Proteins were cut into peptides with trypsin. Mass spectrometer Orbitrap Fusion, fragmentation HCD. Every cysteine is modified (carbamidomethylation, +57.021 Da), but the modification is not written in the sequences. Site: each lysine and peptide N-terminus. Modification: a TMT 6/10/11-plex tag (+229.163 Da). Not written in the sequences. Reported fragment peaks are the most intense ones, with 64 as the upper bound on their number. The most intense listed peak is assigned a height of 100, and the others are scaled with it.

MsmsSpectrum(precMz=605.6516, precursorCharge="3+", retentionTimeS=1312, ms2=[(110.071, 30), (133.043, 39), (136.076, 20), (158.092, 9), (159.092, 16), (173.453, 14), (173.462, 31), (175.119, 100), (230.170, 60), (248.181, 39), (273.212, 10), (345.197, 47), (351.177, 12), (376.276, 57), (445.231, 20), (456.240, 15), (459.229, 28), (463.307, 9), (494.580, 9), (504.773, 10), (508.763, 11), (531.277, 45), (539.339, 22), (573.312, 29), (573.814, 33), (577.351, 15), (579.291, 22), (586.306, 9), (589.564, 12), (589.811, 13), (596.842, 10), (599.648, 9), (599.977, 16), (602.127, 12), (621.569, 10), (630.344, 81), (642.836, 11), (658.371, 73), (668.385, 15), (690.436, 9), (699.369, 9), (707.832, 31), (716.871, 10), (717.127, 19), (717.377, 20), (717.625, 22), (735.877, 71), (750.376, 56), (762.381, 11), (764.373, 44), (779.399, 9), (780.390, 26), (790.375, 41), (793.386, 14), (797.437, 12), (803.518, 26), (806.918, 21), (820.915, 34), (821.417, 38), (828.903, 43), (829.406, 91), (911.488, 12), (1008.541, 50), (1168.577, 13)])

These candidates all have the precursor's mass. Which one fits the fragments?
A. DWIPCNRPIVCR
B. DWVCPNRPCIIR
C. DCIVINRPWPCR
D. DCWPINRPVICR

DWVCPNRPCIIR, labeled B. Number of matched b and y ions: 7 for A, 12 for B, 5 for C and 5 for D.

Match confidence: confident
Explained peaks:
* 133.043 = C(cam) immonium
* 158.092 = y1-NH3
* 159.092 = W immonium
* 175.119 = y1
* 230.170 = whole tag
* 345.197 = b1
* 504.773 = y8-NH3++
* 531.277 = b2
* 579.291 = b7++
* 599.648 = prec-H2O+++
* 599.977 = prec-NH3+++
* 630.344 = b3
* 642.836 = y10++
* 658.371 = y5
* 707.832 = b9++
* 735.877 = y11++
* 762.381 = a4
* 764.373 = b10++
* 790.375 = b4
* 797.437 = y6-NH3
* 820.915 = b11++
* 821.417 = b11++ 13C
* 911.488 = y7-NH3
* 1008.541 = y8-NH3
* 1168.577 = y9-NH3